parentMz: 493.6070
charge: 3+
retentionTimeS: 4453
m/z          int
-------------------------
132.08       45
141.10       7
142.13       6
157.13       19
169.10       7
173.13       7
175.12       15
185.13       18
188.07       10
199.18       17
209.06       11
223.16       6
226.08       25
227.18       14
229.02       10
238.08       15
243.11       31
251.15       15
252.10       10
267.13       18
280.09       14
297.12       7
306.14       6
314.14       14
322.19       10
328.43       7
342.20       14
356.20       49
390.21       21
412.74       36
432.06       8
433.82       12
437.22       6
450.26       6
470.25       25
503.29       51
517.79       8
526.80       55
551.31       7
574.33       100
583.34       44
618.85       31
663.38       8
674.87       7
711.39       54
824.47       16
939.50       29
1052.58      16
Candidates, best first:
1. NQALLDLHALGSAR - almost certain, 99%
Mass error: -0.6 ppm; Share of listed intensity explained: 73%; Backbone bonds with an ion: 10 of 13; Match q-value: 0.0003; Protein: Ferritin light chain (FTL, P02792); Position in protein: 108-121; Species: Homo sapiens; Cleavage: one end was not made by the enzyme
Annotation: 157.13 = internal AL-CO | 175.12 = y1 | 185.13 = internal AL | 199.18 = internal LL-CO | 226.08 = b2-NH3 | 227.18 = internal LL | 243.11 = b2 | 297.12 = b3-NH3 | 314.14 = b3 | 342.20 = internal LLD | 356.20 = y7++ | 390.21 = y4 | 412.74 = y8++ | 470.25 = y9++ | 503.29 = y5 | 517.79 = y10-H2O++ | 526.80 = y10++ | 574.33 = y6 | 583.34 = y11++ | 618.85 = y12++ | 711.39 = y7 | 824.47 = y8 | 939.50 = y9 | 1052.58 = y10

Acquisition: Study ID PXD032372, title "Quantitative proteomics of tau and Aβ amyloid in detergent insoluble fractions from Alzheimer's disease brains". Source organism: Homo sapiens. Conditions of this sample: material: frontal cortex; clinical group: Alzheimer's disease. Proteolytic enzyme: trypsin. MS2 spectra: HCD, acquired on Orbitrap Eclipse.